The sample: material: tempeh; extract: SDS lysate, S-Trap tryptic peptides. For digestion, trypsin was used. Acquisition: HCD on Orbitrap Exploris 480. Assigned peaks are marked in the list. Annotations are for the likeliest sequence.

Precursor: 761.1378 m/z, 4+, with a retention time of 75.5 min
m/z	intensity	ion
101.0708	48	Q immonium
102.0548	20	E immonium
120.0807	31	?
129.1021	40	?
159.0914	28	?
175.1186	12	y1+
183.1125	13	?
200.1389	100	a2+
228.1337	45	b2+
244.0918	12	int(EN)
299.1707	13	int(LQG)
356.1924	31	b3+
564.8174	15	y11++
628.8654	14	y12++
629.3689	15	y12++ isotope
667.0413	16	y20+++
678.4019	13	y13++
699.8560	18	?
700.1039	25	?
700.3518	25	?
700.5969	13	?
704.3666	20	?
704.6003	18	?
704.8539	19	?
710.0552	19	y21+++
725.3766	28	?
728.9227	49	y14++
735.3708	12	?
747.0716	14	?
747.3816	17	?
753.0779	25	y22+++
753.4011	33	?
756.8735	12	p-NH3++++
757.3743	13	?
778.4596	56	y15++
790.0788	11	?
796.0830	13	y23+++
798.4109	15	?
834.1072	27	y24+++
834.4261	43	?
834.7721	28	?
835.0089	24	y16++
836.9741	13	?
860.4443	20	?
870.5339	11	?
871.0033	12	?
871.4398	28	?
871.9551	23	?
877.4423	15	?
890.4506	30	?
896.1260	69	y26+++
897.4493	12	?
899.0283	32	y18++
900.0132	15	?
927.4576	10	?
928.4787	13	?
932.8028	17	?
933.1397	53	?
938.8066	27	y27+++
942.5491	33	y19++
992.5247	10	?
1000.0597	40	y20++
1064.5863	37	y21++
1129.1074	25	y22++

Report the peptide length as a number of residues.
It has 29 residues.

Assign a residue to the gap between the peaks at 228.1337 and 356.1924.
A gap of 128.0587 fits glutamine (Q), residue mass 128.0586.

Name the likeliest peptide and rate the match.
  NLQGENEEEDSGAIVTVKGGLRVTAPAMR (confident, 99%)

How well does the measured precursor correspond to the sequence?
The error is -0.9 ppm, given a calculated m/z of 761.1385.

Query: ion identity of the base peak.
The peak at m/z 200.1389 is a2+: the first 2 residues (NL), charge 1+, minus CO.

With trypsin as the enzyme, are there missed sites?
It contains 2, located after K18 and R22.

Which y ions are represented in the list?
y1, y11, y12, y13, y14, y15, y16, y18, y19, y20, y21, y22, y23, y24, y26 and y27.